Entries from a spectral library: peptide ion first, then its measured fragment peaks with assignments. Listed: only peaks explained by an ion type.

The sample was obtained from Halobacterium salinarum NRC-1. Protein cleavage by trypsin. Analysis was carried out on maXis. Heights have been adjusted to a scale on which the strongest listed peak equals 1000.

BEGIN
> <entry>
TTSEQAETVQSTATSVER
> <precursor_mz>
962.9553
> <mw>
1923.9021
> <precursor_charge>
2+
#mz	rel. int.	Ion
304.163	31	y2
345.138	39	int SEQ
401.169	38	b4-18
419.179	49	b4
591.311	79	y5
600.259	36	b6-18
662.345	75	y6
747.326	55	b7
818.396	33	y15^2
848.362	67	b8
850.426	147	y8
930.413	37	b9-17
953.952	33	precursor-18^2
960.477	54	y9-18
978.482	247	y9
1077.545	91	y10
1178.604	200	y11
1307.637	113	y12
1378.674	93	y13
1506.727	53	y14
1924.908	1000	precursor
END
ID confidence: 99%